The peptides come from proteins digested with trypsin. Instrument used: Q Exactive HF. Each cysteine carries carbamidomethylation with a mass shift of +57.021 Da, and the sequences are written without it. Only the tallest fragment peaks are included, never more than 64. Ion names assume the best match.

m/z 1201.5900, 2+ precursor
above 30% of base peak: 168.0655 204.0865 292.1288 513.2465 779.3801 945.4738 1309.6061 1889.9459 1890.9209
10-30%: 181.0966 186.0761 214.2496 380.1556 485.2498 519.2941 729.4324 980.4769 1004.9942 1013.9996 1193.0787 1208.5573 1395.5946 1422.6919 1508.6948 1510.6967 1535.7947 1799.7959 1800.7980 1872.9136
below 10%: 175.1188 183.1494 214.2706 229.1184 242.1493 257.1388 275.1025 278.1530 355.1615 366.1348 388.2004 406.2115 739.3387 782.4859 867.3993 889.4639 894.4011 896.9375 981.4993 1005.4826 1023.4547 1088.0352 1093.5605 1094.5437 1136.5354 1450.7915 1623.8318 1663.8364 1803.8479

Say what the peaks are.
y17+ 1889.9459
b4+ 513.2465
y7+ 779.3801
y12+ 1309.6061
y17++ 945.4738
y13+ 1422.6919
a4+ 485.2498
y11+ 1208.5573
prec-NH3++ 1193.0787
y18-H2O++ 1004.9942
y17-NH3+ 1872.9136
b8+ 980.4769
y14+ 1535.7947
y18++ 1013.9996
y15+ 1663.8364
y18-NH3++ 1005.4826
y1+ 175.1188
y9+ 1023.4547
int PEQ 355.1615
b2+ 229.1184
b9+ 1093.5605
y8+ 894.4011
b7+ 867.3993
b6+ 739.3387
b14+ 1623.8318
y16++ 896.9375
int QL 242.1493

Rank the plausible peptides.
- DLFHPEQLITGKEDAANNYAR | 99%